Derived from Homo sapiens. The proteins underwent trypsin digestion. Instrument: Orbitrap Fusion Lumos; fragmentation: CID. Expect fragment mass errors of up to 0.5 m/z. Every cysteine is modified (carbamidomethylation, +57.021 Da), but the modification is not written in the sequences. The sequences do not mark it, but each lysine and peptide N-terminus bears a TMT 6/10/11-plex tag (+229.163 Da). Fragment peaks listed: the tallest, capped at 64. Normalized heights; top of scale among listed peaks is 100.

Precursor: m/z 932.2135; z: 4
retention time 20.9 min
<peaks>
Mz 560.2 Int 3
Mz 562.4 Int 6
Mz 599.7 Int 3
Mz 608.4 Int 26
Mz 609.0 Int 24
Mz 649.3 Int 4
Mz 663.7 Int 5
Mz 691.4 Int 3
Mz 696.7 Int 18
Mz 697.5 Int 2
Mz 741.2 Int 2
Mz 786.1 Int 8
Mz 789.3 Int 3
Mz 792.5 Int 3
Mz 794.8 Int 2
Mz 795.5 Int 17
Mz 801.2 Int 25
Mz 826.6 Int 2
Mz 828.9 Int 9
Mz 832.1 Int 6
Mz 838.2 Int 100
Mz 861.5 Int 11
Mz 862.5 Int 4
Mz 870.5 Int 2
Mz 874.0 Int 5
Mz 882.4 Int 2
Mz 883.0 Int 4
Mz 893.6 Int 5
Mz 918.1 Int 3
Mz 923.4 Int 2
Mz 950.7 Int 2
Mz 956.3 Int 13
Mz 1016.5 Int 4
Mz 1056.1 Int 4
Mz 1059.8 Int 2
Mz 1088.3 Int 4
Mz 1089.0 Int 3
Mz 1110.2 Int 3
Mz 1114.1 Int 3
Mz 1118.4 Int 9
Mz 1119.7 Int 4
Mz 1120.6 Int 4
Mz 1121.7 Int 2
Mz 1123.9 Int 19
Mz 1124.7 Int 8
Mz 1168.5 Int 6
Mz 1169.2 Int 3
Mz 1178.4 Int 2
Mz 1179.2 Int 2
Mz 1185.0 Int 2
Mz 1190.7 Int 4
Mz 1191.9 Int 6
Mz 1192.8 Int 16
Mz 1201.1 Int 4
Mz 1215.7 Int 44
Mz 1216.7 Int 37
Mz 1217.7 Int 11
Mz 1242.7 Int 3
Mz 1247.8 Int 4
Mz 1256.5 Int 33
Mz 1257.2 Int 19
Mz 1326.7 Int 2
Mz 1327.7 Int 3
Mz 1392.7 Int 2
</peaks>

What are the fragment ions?
562.4 [y_3], 691.4 [y_4], 792.5 [y_5], 893.6 [y_6], 1215.7 [y_9], 608.4 [y_9(2+)], 1119.7 [y_20(2+)], 956.3 [y_26(3+)], 861.5 [b_7], 696.7 [b_12(2+)], 1123.9 [b_22(2+)], 795.5 [b_23(3+)], 1256.5 [b_24(2+)], 838.2 [b_24(3+)], 862.5 [b_7 isotope], 1216.7 [y_9 isotope]

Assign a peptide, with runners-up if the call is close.
SAPSSSDSATRDPSTSVPASGAHQPPQTTEGEK
Match probability: 99%
Runners-up: none close

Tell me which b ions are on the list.
b7, b12, b22, b23 and b24.

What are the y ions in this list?
y3, y4, y5, y6, y9, y20 and y26.